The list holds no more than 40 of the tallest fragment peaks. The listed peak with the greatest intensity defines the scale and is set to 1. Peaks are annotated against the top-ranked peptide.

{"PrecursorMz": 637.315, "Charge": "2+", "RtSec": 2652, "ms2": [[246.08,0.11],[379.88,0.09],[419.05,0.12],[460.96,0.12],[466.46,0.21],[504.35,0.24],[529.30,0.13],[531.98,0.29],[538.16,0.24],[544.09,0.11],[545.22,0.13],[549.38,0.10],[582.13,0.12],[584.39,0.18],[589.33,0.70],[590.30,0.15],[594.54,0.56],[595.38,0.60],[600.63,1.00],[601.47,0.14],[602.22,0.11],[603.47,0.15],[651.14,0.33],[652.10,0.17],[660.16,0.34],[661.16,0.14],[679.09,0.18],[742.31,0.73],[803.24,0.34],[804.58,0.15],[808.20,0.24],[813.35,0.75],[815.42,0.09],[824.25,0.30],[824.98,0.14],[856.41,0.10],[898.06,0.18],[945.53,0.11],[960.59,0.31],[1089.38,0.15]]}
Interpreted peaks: none made
Candidate sequences: unknown
Measured neutral mass: 1272.615 Da

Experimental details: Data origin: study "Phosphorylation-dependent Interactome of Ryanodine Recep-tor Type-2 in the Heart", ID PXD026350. Sample species: Mus musculus. Recorded for this sample: material: heart ventricle lysate. Proteolytic enzyme: trypsin. Acquisition details: instrument LTQ Orbitrap Discovery, fragmentation CID. Fragment masses are of low resolution, good to about 0.5 m/z.